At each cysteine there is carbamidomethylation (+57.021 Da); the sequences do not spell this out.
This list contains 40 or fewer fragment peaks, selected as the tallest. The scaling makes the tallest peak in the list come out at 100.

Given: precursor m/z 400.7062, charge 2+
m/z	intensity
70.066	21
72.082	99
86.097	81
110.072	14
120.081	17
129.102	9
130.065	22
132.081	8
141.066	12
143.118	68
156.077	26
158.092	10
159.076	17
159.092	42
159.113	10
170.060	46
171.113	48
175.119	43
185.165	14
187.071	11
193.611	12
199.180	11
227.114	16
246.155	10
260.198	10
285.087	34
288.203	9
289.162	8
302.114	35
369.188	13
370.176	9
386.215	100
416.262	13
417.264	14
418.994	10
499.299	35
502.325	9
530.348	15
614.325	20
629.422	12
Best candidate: WDIPGGR [0.99]
Modified residues: none
Mass error: +0.2 ppm
Explained intensity: 41%
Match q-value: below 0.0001
From protein: WD-repeat protein (FRAAL0698, Q0RST7)
Precursor neutral mass: 799.398 Da
Residues the ladder does not order: none
Matched peaks: {"immonium P": 70.07, "immonium L/I": 86.10, "y1-NH3+": 158.09, "immonium W": 159.09, "y1+": 175.12, "y4++": 193.61, "y3+": 289.16, "b2+": 302.11, "y4-NH3+": 369.19, "y4+": 386.22, "y5+": 499.30, "y6+": 614.33}

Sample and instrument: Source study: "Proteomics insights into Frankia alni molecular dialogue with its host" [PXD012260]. The material is from Frankia alni ACN14a. Recorded for this sample: strain: ACN14a. Proteins were proteolysed with trypsin. What were the spectra measured on? Q Exactive.